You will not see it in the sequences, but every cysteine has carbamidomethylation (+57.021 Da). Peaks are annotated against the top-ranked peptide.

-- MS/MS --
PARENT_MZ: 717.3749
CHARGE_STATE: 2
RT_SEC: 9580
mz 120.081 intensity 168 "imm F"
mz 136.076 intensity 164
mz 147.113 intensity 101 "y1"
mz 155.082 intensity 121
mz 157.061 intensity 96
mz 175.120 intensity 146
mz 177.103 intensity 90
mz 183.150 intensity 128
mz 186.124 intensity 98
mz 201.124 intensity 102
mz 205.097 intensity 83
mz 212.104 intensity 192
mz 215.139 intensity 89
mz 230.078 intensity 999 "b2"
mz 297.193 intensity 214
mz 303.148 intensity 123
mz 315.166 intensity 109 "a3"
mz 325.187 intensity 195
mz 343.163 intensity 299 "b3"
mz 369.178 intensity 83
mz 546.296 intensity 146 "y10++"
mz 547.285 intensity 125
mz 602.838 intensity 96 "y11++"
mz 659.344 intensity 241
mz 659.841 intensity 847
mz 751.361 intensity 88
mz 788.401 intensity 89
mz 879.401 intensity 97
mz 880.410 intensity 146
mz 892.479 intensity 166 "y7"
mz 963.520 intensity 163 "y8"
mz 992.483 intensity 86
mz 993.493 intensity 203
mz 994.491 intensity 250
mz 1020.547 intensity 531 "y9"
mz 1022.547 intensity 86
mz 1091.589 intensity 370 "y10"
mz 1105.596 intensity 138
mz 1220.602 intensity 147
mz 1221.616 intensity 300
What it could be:
* NN[+0.9840]LAGAEELFARK (tentative, 60%)
* N[+0.9840]NLAGAEELFARK (speculative, 35%)
From protein: Clathrin heavy chain 1 (CLTC, Q00610) | Measured neutral mass: 1432.735 Da

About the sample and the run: The biological source of the sample is Homo sapiens. The sample: material: cells; extract: HLA class I bound peptides (immunoprecipitation); fraction: SCX fraction 1. The spectra were recorded with HCD fragmentation.